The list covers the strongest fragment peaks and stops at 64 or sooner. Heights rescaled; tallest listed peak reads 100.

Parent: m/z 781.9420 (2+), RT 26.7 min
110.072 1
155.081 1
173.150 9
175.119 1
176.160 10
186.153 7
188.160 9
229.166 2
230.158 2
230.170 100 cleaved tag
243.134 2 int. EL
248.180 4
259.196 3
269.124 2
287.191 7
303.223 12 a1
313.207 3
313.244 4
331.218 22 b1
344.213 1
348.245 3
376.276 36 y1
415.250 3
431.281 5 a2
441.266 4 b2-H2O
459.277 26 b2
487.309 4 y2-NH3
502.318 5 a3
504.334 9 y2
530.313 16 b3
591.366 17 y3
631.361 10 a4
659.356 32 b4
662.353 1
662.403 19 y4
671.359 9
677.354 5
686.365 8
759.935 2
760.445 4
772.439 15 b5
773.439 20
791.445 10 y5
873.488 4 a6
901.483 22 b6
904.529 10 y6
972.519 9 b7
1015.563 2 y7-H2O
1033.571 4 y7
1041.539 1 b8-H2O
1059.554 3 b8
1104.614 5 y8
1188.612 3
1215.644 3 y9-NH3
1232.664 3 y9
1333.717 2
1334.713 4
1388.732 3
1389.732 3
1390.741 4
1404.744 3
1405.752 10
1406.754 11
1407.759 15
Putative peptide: (+229.16)-TQAELEASQK(+229.16) (confidence 0.99)
PTMs: a TMT 6/10/11-plex tag on the N-terminus and a TMT 6/10/11-plex tag on K10
Molecular formula: C61[13C]8H117N15[15N]2O23
Precursor mass error: -1.5 ppm
Share of listed intensity explained: 69%
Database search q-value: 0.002
Protein match: Myosin-4 (Myh4, Q5SX39)
Organism: Mus musculus

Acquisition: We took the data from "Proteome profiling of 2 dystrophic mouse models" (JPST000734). The sample is from Mus musculus. Conditions of this sample: strain: C57BL/6 background; material: tibialis anterior muscle; health: mixed: healthy and Duchenne muscular dystrophy models; multiplexed genotypes: wild type, mdx, mdx52 (3 mice each); fraction: IEF fraction 50. Peptides were generated by digestion with trypsin. The spectra come from Q Exactive, and fragmentation was by HCD.